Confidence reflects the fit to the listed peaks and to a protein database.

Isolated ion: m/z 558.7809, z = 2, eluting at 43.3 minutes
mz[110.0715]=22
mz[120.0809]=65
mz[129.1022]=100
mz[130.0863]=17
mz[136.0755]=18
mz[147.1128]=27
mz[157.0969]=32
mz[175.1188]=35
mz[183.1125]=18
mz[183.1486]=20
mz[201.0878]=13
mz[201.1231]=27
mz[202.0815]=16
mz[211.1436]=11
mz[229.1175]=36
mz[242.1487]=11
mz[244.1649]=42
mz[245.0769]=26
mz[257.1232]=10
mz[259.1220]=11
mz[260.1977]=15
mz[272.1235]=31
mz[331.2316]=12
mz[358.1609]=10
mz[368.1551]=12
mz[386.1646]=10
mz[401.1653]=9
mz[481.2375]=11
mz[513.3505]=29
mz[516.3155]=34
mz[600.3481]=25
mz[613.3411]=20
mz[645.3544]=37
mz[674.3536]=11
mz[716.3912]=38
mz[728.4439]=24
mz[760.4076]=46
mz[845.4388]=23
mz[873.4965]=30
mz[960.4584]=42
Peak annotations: 147.1128 = y1 +K; 260.1977 = y2 +L; 331.2316 = y3 +A; 516.3155 = y5 +AN; 645.3544 = y6 +E; 716.3912 = y7 +A; 845.4388 = y8 +E; 960.4584 = y9 +D; 157.0969 = b1 +[Carbamyl]-L; 272.1235 = b2 +D; 401.1653 = b3 +E; 130.0863 = y1-NH3; 129.1022 = a1; 201.0878 = int. EA; 245.0769 = int. DE; 257.1232 = int. ANA; 386.1646 = int. AEAN
Assignment: [Carbamyl]-LDEAEANALK, probability 0.85
Mods: carbamylation on the N-terminus | Chemical formula: C46H77N13O19 | Monoisotopic mass: 1115.5459 Da | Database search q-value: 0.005 | Organism: Apis mellifera | Measured neutral mass: 1115.547 Da | Order not shown by the fragments: A6-N7

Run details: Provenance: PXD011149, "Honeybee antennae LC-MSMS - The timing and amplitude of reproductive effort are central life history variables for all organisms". The sample was sourced from Apis mellifera. Digestion protease: trypsin. The mass spectrometer was Q Exactive.